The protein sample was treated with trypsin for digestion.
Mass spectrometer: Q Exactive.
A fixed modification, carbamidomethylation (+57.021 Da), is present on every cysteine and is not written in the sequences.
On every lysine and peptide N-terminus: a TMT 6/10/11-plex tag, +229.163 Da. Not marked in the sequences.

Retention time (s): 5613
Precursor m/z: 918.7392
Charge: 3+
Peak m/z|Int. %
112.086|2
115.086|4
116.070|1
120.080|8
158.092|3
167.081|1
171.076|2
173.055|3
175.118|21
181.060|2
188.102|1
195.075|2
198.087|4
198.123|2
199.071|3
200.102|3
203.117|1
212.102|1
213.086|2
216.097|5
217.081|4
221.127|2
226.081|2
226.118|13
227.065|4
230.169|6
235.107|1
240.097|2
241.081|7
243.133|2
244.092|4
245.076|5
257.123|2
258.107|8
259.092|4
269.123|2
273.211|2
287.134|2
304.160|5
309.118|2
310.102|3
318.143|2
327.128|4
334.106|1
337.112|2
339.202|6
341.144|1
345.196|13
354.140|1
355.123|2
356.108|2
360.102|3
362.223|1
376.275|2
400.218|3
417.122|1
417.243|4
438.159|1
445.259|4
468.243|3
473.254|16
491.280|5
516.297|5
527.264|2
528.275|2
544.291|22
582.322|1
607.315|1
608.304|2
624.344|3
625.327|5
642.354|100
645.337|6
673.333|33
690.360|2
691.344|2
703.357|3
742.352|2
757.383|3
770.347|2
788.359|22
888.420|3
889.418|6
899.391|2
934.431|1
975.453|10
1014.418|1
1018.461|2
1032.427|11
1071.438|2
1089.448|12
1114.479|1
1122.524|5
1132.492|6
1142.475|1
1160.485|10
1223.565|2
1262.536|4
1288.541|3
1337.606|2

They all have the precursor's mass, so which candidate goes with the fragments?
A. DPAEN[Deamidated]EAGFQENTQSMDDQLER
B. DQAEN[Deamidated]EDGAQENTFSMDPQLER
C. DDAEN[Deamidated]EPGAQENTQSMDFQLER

Chosen: B (DQAEN[Deamidated]EDGAQENTFSMDPQLER). b and y ion matches: 5 for A, 19 for B and 4 for C.

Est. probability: 0.99
Fragment assignments:
112.09	immonium R-NH3
120.08	immonium F
158.09	y1-NH3
173.06	internal DG
175.12	y1
188.10	internal NT-CO
198.09	internal NT-H2O
198.12	internal PQ-CO
200.10	internal QA
213.09	internal DP
216.10	internal NT
217.08	internal EN[Deamidated]-CO
226.08	internal EN-H2O
226.12	internal PQ
227.07	internal EN[Deamidated]-H2O
230.17	cleaved tag
235.11	internal FS
240.10	internal QE-H2O
243.13	internal LE
244.09	internal EN
245.08	internal EN[Deamidated]
257.12	internal GAQ
258.11	internal QE
287.13	y2-NH3
304.16	y2
334.11	internal SMD
339.20	internal PQL
341.14	internal DPQ
345.20	b1
360.10	internal N[Deamidated]ED
400.22	y3-NH3
417.12	internal N[Deamidated]EDG
417.24	y3
445.26	a2
468.24	internal PQLE
473.25	b2
516.30	a3
527.26	b3-NH3
528.28	y4-NH3
544.29	b3
624.34	y5-H2O
625.33	y5-NH3
642.35	y5
645.34	a4
673.33	b4
757.38	y6
770.35	b5-H2O
788.36	b5
888.42	y7
899.39	b6-H2O
975.45	y8
1014.42	b7-H2O
1032.43	b7
1071.44	b8-H2O
1089.45	b8
1122.52	y9
1132.49	a9
1142.48	b9-H2O
1160.49	b9
1223.57	y10
1288.54	b10
1337.61	y11